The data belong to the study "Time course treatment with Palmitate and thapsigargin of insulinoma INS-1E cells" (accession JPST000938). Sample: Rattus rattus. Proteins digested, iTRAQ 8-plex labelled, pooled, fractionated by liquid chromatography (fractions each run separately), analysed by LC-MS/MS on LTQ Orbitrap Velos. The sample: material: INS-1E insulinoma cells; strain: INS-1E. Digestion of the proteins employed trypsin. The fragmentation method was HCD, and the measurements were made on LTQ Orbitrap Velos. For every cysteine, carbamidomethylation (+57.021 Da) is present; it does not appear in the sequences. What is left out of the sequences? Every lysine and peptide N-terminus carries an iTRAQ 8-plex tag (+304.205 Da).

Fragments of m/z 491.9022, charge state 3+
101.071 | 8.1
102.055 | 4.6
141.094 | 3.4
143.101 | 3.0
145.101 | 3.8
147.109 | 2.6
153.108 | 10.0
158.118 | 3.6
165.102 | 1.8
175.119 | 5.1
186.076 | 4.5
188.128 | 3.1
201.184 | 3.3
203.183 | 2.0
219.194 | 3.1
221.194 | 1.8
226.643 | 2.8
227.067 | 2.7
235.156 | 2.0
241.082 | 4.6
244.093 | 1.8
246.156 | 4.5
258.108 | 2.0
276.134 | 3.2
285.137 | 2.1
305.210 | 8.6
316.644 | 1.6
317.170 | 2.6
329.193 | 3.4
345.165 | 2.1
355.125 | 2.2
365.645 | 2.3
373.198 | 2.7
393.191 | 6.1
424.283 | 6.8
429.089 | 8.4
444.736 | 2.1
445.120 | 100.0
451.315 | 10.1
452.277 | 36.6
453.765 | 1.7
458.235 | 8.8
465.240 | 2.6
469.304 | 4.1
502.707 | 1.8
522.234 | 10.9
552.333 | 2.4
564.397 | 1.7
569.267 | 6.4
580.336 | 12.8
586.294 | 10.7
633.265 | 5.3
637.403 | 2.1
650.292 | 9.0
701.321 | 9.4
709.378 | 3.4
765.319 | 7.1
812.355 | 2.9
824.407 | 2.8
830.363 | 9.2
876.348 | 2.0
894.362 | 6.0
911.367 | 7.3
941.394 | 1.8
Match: FQEDQEM[+15.9949]AR (prob. 99%)
PTMs: oxidation on M7
Intensity explained: 44%
Neutral mass: 1472.685 Da
Fragment ions:
* 101.071 = immonium Q
* 102.055 = immonium E
* 175.119 = y1
* 246.156 = y2
* 305.210 = tag ion
* 316.644 = y5-H2O++
* 329.193 = y3-CH4SO
* 393.191 = y3
* 424.283 = a1
* 452.277 = b1
* 458.235 = y4-CH4SO
* 502.707 = y8-H2O++
* 522.234 = y4
* 580.336 = b2
* 586.294 = y5-CH4SO
* 633.265 = y5-NH3
* 650.292 = y5
* 701.321 = y6-CH4SO
* 709.378 = b3
* 765.319 = y6
* 824.407 = b4
* 830.363 = y7-CH4SO
* 876.348 = y7-H2O
* 894.362 = y7